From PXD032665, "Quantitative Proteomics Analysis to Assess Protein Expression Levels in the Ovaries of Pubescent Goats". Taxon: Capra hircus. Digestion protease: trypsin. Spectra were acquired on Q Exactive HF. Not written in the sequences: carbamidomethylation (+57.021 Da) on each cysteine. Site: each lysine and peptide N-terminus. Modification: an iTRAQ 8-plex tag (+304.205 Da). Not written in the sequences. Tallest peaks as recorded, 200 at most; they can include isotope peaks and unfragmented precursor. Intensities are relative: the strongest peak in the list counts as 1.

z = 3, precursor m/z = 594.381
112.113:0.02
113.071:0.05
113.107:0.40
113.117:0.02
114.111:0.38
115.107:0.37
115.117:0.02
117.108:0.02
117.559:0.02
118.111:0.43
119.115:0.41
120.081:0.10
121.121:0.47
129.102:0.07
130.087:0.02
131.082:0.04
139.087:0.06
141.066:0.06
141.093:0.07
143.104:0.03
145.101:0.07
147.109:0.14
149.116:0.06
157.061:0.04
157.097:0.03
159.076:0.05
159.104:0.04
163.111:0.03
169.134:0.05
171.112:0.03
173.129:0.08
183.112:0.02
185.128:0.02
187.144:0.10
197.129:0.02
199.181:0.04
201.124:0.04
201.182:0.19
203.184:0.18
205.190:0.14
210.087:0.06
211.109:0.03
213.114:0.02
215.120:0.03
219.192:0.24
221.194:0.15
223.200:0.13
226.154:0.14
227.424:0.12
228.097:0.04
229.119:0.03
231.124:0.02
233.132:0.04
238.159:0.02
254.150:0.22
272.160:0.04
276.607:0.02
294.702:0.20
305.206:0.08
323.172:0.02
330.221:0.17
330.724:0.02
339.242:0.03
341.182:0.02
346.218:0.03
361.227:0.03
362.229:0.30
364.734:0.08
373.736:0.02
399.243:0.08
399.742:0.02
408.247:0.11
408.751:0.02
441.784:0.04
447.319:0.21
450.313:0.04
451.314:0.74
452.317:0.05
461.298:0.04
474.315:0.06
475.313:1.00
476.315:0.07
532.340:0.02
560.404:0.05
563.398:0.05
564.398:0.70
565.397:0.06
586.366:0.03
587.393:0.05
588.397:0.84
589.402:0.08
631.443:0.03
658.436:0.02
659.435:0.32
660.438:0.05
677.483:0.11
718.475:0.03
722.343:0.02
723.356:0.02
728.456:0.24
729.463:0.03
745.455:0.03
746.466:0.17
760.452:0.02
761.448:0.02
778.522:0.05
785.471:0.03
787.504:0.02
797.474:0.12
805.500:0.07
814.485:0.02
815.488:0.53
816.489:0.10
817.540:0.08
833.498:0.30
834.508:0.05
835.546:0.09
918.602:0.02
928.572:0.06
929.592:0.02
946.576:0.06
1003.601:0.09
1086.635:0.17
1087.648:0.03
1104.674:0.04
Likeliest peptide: GIIASSIGTILK
How sure: 99%
Share of listed intensity explained: 70%
Bond coverage: 11 of 11
Protein: CTP synthase (CTPS2, A0A452DPH7)
Protein's organism: Capra hircus
Measured neutral mass: 1780.121 Da
Stretches of unproven order: none
Marked peaks:
- 113.11: reporter
- 113.12: reporter
- 114.11: reporter
- 115.11: reporter
- 115.12: reporter
- 117.11: reporter
- 118.11: reporter
- 119.12: reporter
- 121.12: reporter
- 131.08: internal-AS-CO
- 141.07: internal-AS-H2O
- 159.08: internal-AS
- 171.11: internal-IG
- 173.13: internal-SI-CO
- 183.11: internal-SI-H2O
- 185.13: internal-IA
- 201.12: internal-SI
- 254.15: internal-IAS-H2O
- 272.16: internal-IAS
- 339.24: y(3)++
- 362.23: b(1)
- 447.32: a(2)
- 451.31: y(1)
- 452.32: y(1) M+1
- 475.31: b(2)
- 476.32: b(2) M+1
- 560.40: a(3)
- 564.40: y(2)
- 565.40: y(2) M+1
- 588.40: b(3)
- 589.40: b(3) M+1
- 631.44: a(4)
- 659.44: b(4)
- 660.44: b(4) M+1
- 677.48: y(3)
- 718.48: a(5)
- 728.46: b(5)-H2O
- 729.46: b(5)-H2O M+1
- 746.47: b(5)
- 778.52: y(4)
- 805.50: a(6)
- 815.49: b(6)-H2O
- 816.49: b(6)-H2O M+1
- 817.54: y(5)-H2O
- 833.50: b(6)
- 834.51: b(6) M+1
- 835.55: y(5)
- 928.57: b(7)-H2O
- 946.58: b(7)
- 1003.60: b(8)
- 1086.64: b(9)-H2O
- 1087.65: b(9)-H2O M+1
- 1104.67: y(8)-H2O